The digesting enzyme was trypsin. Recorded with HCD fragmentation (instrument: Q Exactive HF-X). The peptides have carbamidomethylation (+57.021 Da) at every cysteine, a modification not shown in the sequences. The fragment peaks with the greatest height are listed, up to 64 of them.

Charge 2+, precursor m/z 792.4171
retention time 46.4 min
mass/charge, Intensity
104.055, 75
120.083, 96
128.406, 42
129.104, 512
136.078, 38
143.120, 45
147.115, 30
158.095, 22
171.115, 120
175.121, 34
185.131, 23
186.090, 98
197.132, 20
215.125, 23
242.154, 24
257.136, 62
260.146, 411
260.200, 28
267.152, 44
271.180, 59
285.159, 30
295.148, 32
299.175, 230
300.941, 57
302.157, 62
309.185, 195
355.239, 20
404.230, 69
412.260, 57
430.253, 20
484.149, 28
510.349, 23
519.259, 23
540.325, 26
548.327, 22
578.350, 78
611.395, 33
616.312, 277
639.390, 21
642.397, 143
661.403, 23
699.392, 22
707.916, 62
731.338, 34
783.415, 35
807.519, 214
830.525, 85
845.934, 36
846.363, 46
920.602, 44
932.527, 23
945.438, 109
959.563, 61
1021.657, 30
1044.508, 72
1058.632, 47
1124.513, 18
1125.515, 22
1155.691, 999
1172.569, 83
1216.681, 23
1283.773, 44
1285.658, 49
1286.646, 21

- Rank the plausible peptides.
  NALIQVVDDPN(deam)GTAR [very strong, 99%]

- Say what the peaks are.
  a2 (158.095), y1 (175.121), b2 (186.090), a3 (271.180), b3 (299.175), int LIQ (355.239), y4 (404.230), b4 (412.260), y5 (519.259), b5 (540.325), a6 (611.395), y6 (616.312), b6 (639.390), y7 (731.338), precursor-H2O++ (783.415), y8 (846.363), y9 (945.438), y10 (1044.508), y11 (1172.569), y12 (1285.658)

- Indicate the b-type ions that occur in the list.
  b2, b3, b4, b5 and b6.